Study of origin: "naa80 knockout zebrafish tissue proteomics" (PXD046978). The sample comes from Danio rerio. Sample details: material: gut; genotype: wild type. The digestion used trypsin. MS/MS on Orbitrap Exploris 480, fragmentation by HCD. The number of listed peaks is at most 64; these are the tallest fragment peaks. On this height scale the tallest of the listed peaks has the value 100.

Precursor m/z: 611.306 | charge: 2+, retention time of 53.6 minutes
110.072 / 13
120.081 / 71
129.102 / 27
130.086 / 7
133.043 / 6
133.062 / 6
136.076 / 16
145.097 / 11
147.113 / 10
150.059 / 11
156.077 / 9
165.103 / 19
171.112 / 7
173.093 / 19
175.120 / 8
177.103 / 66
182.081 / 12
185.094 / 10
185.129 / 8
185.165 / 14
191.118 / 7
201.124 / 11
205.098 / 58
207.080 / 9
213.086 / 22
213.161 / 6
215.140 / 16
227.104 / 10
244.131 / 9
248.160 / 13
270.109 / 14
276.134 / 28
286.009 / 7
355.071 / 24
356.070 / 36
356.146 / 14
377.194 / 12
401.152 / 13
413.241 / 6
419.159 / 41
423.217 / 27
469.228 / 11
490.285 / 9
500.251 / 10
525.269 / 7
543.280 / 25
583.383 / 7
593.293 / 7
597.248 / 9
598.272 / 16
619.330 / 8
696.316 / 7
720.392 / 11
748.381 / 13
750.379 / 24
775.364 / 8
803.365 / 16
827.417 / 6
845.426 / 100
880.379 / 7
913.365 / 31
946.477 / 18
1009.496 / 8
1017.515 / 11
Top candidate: GFATPEEIETK
Chance of being right: 99%
Modifications: none | Calculated mass: 1220.5925 Da | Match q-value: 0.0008 | From protein: Solute carrier family 43 member 1a (slc43a1a, F2Z4V7) | Protein positions: 223-233 | Neutral mass: 1220.597 Da | Order not fixed by the main ion series: G1-F2, I8-E9
Fragment ions: imm. F 120.081, y1-H2O 129.102, y1-NH3 130.086, AT-CO internal 145.097, y1 147.113, AT internal 173.093, a2 177.103, b2 205.098, PE internal 227.104, y2 248.160, b3 276.134, PEE internal 356.146, y7++ 423.217, PEEI internal 469.228, y4 490.285, y9-H2O++ 500.251, PEEIE internal 598.272, y5 619.330, y6 748.381, y7-H2O 827.417, y7 845.426, y8 946.477, y9 1017.515